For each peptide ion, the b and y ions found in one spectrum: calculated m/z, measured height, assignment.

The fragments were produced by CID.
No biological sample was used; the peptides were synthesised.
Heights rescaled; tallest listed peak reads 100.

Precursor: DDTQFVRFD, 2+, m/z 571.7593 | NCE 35
231.061 : 4 (b2)
281.113 : 23 (y2)
332.109 : 8 (b3)
406.208 : 5 (y6++)
431.706 : 9 (b7++)
437.214 : 100 (y3)
456.732 : 24 (y7++)
460.167 : 10 (b4)
505.241 : 21 (b8++)
514.246 : 8 (y8++)
536.283 : 39 (y4)
607.236 : 20 (b5)
683.351 : 40 (y5)
706.304 : 62 (b6)
811.410 : 11 (y6)
862.405 : 51 (b7)
912.457 : 5 (y7)
1009.474 : 9 (b8)

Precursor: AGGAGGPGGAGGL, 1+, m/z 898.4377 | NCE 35
317.182 : 3 (y4)
431.225 : 4 (y6)
525.242 : 8 (b8)
528.278 : 100 (y7)
582.263 : 7 (b9)
585.299 : 45 (y8)
642.321 : 61 (y9)
653.300 : 36 (b10)
710.322 : 16 (b11)
713.358 : 11 (y10)
767.343 : 15 (b12)
770.379 : 40 (y11)
827.401 : 8 (y12)

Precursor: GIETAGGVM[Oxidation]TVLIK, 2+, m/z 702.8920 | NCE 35
260.197 : 4 (y2)
300.155 : 4 (b3)
373.281 : 15 (y3)
401.203 : 5 (b4)
410.254 : 1 (y7++)
467.276 : 1 (y9++)
472.240 : 19 (b5)
502.794 : 2 (y10++)
529.262 : 5 (b6)
553.318 : 4 (y11++)
573.397 : 6 (y5)
586.283 : 3 (b7)
617.839 : 4 (y12++)
674.381 : 20 (y13++)
685.352 : 15 (b8)
720.432 : 16 (y6)
819.501 : 8 (y7)
832.387 : 3 (b9)
876.522 : 24 (y8)
933.544 : 100 (y9)
1004.581 : 25 (y10)
1032.503 : 10 (b11)
1105.629 : 14 (y11)
1145.587 : 8 (b12)
1258.671 : 11 (b13)

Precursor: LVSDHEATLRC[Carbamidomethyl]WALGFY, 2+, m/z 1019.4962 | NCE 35
536.755 : 2 (y8++)
570.292 : 1 (y5)
641.814 : 2 (b11++)
679.340 : 3 (y11++)
681.320 : 5 (b6)
734.854 : 10 (b12++)
752.357 : 4 (b7)
756.372 : 10 (y6)
770.372 : 40 (b13++)
812.390 : 13 (y13++)
826.914 : 46 (b14++)
853.405 : 6 (b8)
855.425 : 51 (b15++)
869.904 : 3 (y14++)
913.420 : 5 (y15++)
916.402 : 7 (y7)
928.959 : 100 (b16++)
962.954 : 5 (y16++)
966.489 : 12 (b9)
1072.503 : 16 (y8)
1122.590 : 9 (b10)
1185.587 : 5 (y9)
1282.621 : 3 (b11)
1286.635 : 7 (y10)
1357.672 : 7 (y11)
1468.700 : 6 (b12)
1486.715 : 4 (y12)
1539.737 : 4 (b13)
1623.774 : 3 (y13)
1652.821 : 2 (b14)

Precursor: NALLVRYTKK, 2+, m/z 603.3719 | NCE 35
186.087 : 5 (b2)
275.208 : 5 (y2)
299.171 : 49 (b3)
334.216 : 2 (b6++)
348.214 : 2 (y5++)
376.255 : 4 (y3)
397.748 : 5 (y6++)
412.255 : 14 (b4)
454.290 : 7 (y7++)
466.272 : 16 (b8++)
511.324 : 50 (b5)
530.319 : 27 (b9++)
539.319 : 100 (y4)
546.350 : 31 (y9++)
667.425 : 18 (b6)
695.420 : 24 (y5)
794.488 : 52 (y6)
830.488 : 16 (b7)
907.572 : 52 (y7)
931.536 : 42 (b8)
1020.656 : 19 (y8)
1059.631 : 96 (b9)

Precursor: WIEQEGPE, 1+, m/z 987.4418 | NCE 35
300.171 : 3 (b2)
302.135 : 4 (y3)
429.213 : 9 (b3)
431.177 : 9 (y4)
557.272 : 27 (b4)
559.236 : 24 (y5)
686.314 : 100 (b5)
688.278 : 28 (y6)
743.336 : 88 (b6)
801.362 : 3 (y7)
840.389 : 29 (b7)

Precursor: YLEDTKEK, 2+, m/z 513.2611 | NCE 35
276.155 : 3 (y2)
277.155 : 25 (b2)
375.187 : 3 (y6++)
404.250 : 3 (y3)
406.197 : 4 (b3)
431.729 : 8 (y7++)
505.298 : 16 (y4)
521.224 : 2 (b4)
620.325 : 18 (y5)
749.368 : 100 (y6)
750.367 : 26 (b6)
862.452 : 5 (y7)
879.409 : 5 (b7)

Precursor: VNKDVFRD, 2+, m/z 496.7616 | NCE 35
214.119 : 10 (b2)
290.146 : 7 (y2)
326.158 : 2 (y5++)
342.214 : 7 (b3)
390.206 : 46 (y6++)
430.243 : 43 (b7++)
437.214 : 27 (y3)
447.227 : 81 (y7++)
457.241 : 23 (b4)
536.283 : 39 (y4)
556.309 : 10 (b5)
651.310 : 100 (y5)
703.377 : 4 (b6)
779.405 : 51 (y6)
859.478 : 8 (b7)
893.448 : 4 (y7)

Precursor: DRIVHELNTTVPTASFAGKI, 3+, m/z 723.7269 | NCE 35
260.197 : 1 (y2)
311.177 : 2 (b5++)
317.218 : 2 (y3)
375.698 : 6 (b6++)
388.255 : 1 (y4)
432.240 : 6 (b7++)
446.250 : 16 (y9++)
484.288 : 5 (b4)
489.262 : 13 (b8++)
495.785 : 2 (y10++)
535.324 : 2 (y5)
539.786 : 5 (b9++)
590.309 : 9 (b10++)
596.832 : 2 (y12++)
621.347 : 8 (b5)
622.356 : 11 (y6)
639.844 : 24 (b11++)
653.854 : 2 (y13++)
688.370 : 4 (b12++)
693.393 : 7 (y7)
710.396 : 3 (y14++)
750.389 : 4 (b6)
774.917 : 3 (y15++)
794.441 : 3 (y8)
817.928 : 2 (b15++)
843.446 : 4 (y16++)
863.473 : 5 (b7)
891.493 : 100 (y9)
892.981 : 44 (y17++)
926.981 : 7 (b17++)
955.492 : 10 (b18++)
977.516 : 3 (b8)
990.562 : 10 (y10)
1019.539 : 5 (b19++)
1091.609 : 7 (y11)
1192.657 : 3 (y12)
1278.680 : 7 (b11)
1306.700 : 3 (y13)

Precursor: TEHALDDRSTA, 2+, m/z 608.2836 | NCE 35
368.156 : 14 (b3)
434.236 : 6 (y4)
439.194 : 9 (b4)
469.720 : 1 (b8++)
493.239 : 100 (y9++)
513.236 : 7 (b9++)
549.263 : 25 (y5)
552.278 : 8 (b5)
563.760 : 11 (b10++)
664.290 : 20 (y6)
667.305 : 12 (b6)
777.374 : 32 (y7)
782.332 : 4 (b7)
848.411 : 26 (y8)
985.470 : 3 (y9)
1025.465 : 2 (b9)

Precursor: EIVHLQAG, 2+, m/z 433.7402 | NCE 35
147.076 : 100 (y2)
243.134 : 7 (b2)
275.135 : 7 (y3)
296.676 : 4 (b5++)
360.706 : 7 (b6++)
396.224 : 100 (b7++)
525.278 : 11 (y5)
592.345 : 4 (b5)
624.346 : 18 (y6)
720.404 : 46 (b6)